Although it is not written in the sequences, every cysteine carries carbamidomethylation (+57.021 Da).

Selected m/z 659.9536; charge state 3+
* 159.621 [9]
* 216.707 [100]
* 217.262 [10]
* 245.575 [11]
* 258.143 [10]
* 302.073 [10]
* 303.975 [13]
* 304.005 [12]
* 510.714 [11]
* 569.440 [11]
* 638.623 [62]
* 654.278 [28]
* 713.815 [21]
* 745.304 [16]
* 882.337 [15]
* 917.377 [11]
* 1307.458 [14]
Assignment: REESNEITHSQDM(ox)EEK [weak, 60%]
Explained peaks: y2-18 = 258.143; precursor-64(3+) = 638.623; precursor-17(3+) = 654.278; b12(2+) = 713.815; b6 = 745.304; y7 = 882.337

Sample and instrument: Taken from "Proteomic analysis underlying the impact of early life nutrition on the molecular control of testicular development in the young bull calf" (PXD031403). The biological source of the sample is Bos taurus. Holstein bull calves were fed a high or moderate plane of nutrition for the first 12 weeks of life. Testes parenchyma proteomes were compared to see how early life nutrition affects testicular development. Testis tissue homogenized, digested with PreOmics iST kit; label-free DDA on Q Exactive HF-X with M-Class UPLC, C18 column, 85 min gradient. Proteolysis was carried out with trypsin. Fragment ions were generated by HCD.